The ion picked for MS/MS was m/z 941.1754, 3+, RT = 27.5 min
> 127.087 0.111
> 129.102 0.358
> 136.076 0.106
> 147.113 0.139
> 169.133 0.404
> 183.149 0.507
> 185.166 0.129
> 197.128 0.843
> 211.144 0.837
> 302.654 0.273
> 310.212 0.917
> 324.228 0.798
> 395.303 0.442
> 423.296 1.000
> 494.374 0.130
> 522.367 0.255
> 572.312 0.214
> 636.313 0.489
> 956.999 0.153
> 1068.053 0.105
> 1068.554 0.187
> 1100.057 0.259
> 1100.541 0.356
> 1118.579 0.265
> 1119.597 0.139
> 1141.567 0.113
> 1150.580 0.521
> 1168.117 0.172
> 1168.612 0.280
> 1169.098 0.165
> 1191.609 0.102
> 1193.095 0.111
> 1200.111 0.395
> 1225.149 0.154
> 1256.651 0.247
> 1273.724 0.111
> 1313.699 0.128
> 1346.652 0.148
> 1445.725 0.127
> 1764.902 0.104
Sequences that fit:
1. VPIIVTGNDFSTLYAPLIRDGRM(ox)EK (prob. 0.90)
Modified residues: oxidation on M23 | Formula: C126H205N33O38S | Calculated monoisotopic mass: 2820.4844 Da | Error: +7.1 ppm | Matched intensity: 82% | Backbone bonds with an ion: 8 of 24 | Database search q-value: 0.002 | Observed mass: 2820.504 Da | Residues the ladder does not order: V1-P2, G7-D9, F10-D20, G21-E24
Fragment annotation: y1-18 at 129.102, Imm-Y at 136.076, y1 at 147.113, a2 at 169.133, internal PI-28 at 183.149, b2 at 197.128, internal PI at 211.144, b3 at 310.212, internal PII at 324.228, a4 at 395.303, b4 at 423.296, a5 at 494.374, b5 at 522.367, y5 at 636.313, y16^2+ at 956.999, y19-64^2+ at 1068.053, y19-64^2+ M+1 at 1068.554, y19^2+ at 1100.057, y20-64^2+ at 1118.579, y20-18^2+ at 1141.567, y20^2+ at 1150.580, y21-64^2+ at 1168.117, y21-64^2+ M+1 at 1168.612, y21-17^2+ at 1191.609, y21^2+ at 1200.111, y22^2+ at 1256.651

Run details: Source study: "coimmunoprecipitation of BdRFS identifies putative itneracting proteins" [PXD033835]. Sample: Brachypodium distachyon. The sample: material: leaf; health: healthy; extract: co-immunoprecipitation eluate, in-gel trypsin digest. Proteins were subjected to digestion with trypsin. These are HCD spectra acquired on Q Exactive HF.